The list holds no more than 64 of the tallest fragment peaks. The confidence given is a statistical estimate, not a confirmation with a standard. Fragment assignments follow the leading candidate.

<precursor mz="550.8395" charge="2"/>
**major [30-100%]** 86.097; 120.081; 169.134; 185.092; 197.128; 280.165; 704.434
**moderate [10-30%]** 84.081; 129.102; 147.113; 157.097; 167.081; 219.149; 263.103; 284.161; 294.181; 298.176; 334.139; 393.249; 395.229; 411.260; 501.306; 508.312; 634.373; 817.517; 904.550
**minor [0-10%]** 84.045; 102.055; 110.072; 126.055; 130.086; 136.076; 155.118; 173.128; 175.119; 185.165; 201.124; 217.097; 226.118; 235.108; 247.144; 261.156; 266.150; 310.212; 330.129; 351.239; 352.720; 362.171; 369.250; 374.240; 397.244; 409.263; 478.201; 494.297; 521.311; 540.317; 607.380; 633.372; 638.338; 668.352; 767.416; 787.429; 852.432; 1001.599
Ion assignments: y1 +K = 147.113; y2 +F = 294.181; y3 +T = 395.229; y4 +I = 508.312; y5 +V = 607.380; y6 +P = 704.434; y6++ = 352.720; y7 +L = 817.517; y7++ = 409.263; y8 +S = 904.550; y9 +P = 1001.599; y9++ = 501.306; b2 +VP = 197.128; b3 +S = 284.161; b4 +L = 397.244; b5 +P = 494.297; y1-H2O = 129.102; y1-NH3 = 130.086; b3-H2O = 266.150; a2 = 169.134; a4 = 369.250; int. PS-CO = 157.097; int. PS-H2O = 167.081; int. SL-CO = 173.128; int. PS = 185.092; int. SL = 201.124; int. PSL-H2O = 280.165; int. PSL = 298.176; int. LPV = 310.212; int. PVIT = 411.260; immonium K-NH3 = 84.081; immonium L/I = 86.097; immonium F = 120.081
Putative IDs:
1) VPSLPVITFK (0.99)
Source protein: Cathepsin D (ctsd, A0A8C4I4Q0); Measured neutral mass: 1099.664 Da; Residues the ladder does not order: none

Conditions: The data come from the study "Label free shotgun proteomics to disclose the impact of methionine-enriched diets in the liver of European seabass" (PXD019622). The sample under study is from Dicentrarchus labrax. The peptides result from digestion with trypsin. Spectra from Q Exactive.